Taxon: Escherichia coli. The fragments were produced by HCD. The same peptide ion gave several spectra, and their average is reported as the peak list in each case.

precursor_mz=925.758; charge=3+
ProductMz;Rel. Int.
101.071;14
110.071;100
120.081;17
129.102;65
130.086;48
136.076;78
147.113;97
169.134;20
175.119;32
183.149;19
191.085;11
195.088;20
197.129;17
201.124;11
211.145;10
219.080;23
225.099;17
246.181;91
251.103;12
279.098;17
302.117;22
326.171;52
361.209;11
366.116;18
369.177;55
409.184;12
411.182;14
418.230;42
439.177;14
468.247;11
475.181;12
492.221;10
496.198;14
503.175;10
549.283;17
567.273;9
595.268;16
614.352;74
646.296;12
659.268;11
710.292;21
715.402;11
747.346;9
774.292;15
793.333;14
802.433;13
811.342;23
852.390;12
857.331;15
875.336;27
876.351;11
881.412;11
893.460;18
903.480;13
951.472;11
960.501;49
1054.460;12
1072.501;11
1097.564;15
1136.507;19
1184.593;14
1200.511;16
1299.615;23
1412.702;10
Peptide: M(ox)AM(ox)HGVDTPIDYLN(deam)SHGTSTPVGDVK
Probability: 0.99
Organism: Escherichia coli
Residues whose order the peaks leave open: M1-A2, G5-V6, P9-D11, P21-V22
Matched peaks:
immonium H	110.071
y1-H2O	129.102
y1-NH3	130.086
immonium Y	136.076
y1	147.113
int. PV-CO	169.134
int. PI-CO	183.149
a2	191.085
int. HG	195.088
int. PV	197.129
int. PI	211.145
b2	219.080
int. SH	225.099
y2	246.181
int. DY-CO	251.103
int. DY	279.098
b3-CH4SO	302.117
int. PID	326.171
y3	361.209
b3	366.116
int. PVGD	369.177
int. HGVD	409.184
y4	418.230
b4-CH4SO	439.177
int. PVGDV	468.247
a4	475.181
b5-CH4SO	496.198
b4	503.175
y11²⁺	549.283
b6-CH4SO	595.268
y6	614.352
b6	659.268
b7-CH4SO	710.292
y7	715.402
b7	774.292
y8	802.433
b8-CH4SO	811.342
b8-H2O	857.331
b8	875.336
b8+i	876.351
y9	903.480
y10	960.501
y11	1097.564
b11-CH4SO	1136.507
y12	1184.593
b11	1200.511
y13	1299.615
y14	1412.702